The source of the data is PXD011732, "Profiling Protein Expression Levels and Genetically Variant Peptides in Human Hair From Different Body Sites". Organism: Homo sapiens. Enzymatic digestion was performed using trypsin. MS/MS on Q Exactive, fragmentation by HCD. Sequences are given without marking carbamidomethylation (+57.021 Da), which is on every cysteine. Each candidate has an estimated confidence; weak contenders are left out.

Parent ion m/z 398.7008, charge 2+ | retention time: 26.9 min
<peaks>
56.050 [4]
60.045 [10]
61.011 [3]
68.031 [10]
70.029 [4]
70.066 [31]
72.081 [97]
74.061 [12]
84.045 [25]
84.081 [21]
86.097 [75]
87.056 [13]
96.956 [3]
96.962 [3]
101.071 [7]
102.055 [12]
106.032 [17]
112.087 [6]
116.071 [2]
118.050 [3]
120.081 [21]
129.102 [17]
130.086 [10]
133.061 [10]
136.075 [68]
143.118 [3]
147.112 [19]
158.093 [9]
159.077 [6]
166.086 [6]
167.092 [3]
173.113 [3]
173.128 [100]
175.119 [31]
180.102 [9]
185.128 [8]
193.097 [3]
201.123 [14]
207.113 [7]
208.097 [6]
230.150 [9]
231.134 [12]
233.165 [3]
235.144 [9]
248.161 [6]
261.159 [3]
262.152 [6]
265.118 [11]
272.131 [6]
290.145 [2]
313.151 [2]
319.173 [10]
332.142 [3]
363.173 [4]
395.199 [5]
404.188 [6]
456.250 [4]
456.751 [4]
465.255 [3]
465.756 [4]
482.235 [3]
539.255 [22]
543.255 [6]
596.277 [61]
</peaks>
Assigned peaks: y1 at 175.119, y2 at 262.152, y3 at 319.173, y4 at 482.235, y5 at 539.255, y6 at 596.277, b2 at 201.123, y1-NH3 at 158.093, a2 at 173.128, a3 at 230.150, S immonium at 60.045, L/I immonium at 86.097, R-NH3 immonium at 112.087, Y immonium at 136.075
Interpretation: ISGGYGSR - very high
Modified residues: none
Molecular formula: C33H53N11O12
Precursor error: -0.6 ppm
Matched intensity: 46%
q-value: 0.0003
Observed mass: 795.387 Da
Cleavage: one end was not made by the enzyme
Order not shown by the fragments: I1-S2